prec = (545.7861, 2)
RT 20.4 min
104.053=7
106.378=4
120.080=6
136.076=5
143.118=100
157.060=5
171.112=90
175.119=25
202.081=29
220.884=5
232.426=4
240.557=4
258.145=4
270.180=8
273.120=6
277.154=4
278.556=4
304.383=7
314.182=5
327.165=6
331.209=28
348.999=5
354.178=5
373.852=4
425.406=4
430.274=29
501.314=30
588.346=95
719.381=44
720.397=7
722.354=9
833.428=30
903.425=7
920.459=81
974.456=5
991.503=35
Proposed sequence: VASNMSAVGVR
ID confidence: very high
Calculated mass: 1089.5601 Da
Precursor mass error: -2.2 ppm
Matched intensity: 87%
Cleavages seen: 9 of 10
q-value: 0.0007
Measured neutral mass: 1089.558 Da
Order taken from the database: G9-V10
Assigned peaks:
m/z 104.053: immonium M
m/z 143.118: a2
m/z 171.112: b2
m/z 175.119: y1
m/z 202.081: int SN
m/z 258.145: b3
m/z 273.120: int ASN
m/z 314.182: y3-NH3
m/z 331.209: y3
m/z 354.178: b4-H2O
m/z 430.274: y4
m/z 501.314: y5
m/z 588.346: y6
m/z 719.381: y7
m/z 833.428: y8
m/z 903.425: y9-NH3
m/z 920.459: y9
m/z 991.503: y10

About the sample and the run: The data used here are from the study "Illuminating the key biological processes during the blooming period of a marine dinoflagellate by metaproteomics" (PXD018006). Taxon: Prorocentrum donghaiense. Metaproteomic comparison of field-collected cells of the bloom-forming marine dinoflagellate Prorocentrum donghaiense at non-bloom, mid-bloom and late-bloom stages, asking how high biomass growth is sustained under low CO2 and inorganic nutrients. The deposited runs appear to be high-pH fractions of peptide samples. Trypsin digestion, Strata-X C18 desalting, high-pH reversed-phase fractionation into 10 fractions, each analysed twice by nano-LC-MS/MS on a Q Exactive HF, data-dependent top-30 acquisition, label-free. The sample: material: cells (field phytoplankton); setting: coastal sea, dinoflagellate bloom area; extract: tryptic peptides, high-pH reversed-phase fraction. Protease: trypsin. These are HCD spectra acquired on Q Exactive HF.